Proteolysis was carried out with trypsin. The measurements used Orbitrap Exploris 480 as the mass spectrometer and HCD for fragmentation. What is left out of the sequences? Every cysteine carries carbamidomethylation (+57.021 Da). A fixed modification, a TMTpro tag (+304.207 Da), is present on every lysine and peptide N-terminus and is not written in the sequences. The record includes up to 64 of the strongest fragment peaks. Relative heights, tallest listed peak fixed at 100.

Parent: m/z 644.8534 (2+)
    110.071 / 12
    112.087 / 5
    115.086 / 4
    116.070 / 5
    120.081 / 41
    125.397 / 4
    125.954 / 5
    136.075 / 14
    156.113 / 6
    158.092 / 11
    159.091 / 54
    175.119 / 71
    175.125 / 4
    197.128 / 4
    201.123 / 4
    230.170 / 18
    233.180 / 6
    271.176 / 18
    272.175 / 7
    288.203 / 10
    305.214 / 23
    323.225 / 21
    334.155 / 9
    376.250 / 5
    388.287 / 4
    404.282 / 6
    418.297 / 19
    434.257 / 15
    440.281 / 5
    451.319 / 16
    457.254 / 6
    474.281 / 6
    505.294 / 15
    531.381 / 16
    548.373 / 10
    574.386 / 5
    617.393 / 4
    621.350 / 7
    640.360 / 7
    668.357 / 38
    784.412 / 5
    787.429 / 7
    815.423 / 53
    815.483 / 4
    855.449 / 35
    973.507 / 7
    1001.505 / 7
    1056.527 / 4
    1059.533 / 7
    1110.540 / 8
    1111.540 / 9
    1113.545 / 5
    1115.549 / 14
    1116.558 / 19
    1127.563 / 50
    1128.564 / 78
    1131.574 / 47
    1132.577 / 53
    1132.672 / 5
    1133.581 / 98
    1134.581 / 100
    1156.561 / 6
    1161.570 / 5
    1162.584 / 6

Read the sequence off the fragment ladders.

Precursor record: m/z 644.8534 | charge 2+ | neutral mass 1287.692 Da.

Starting from water plus a proton (19.018), the y series reads from the C-terminus:
y1 175.119: +156.101 = R
y2 288.203: +113.084 = L/I
y3 474.281: +186.078 = W
y4 621.350: +147.069 = F
y5 784.412: +163.062 = Y
y6 855.449: +71.037 = A
Gap between the last y ion and the whole peptide (MH+): 433.25 = E with the terminal +304.21

Series: b; read from: N-terminus; start: a proton (1.007):
b1 434.257: +433.250 = E with the terminal +304.21
b2 505.294: +71.037 = A
b3 668.357: +163.063 = Y
b4 815.423: +147.066 = F
b5 1001.505: +186.082 = W
Whole peptide (MH+, less water) minus the last b ion: 269.18 = maybe L/I + R; order not shown

The peptide comes out as EAYFWLR, calculated mass 1287.694 Da. Telling L from I takes more than these masses.

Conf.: confident, 99%
Explained peaks: imm(R-NH3) 112.087, imm(F) 120.081, imm(Y) 136.075, y(1)-NH3 158.092, imm(W) 159.091, y(1) 175.119, y(2)-NH3 271.176, y(2) 288.203, intact tag 305.214, b(1) 434.257, y(3)-NH3 457.254, y(3) 474.281, b(2) 505.294, y(4) 621.350, a(3) 640.360, b(3) 668.357, y(5) 784.412, a(4) 787.429, b(4) 815.423, y(6) 855.449, a(5) 973.507, b(5) 1001.505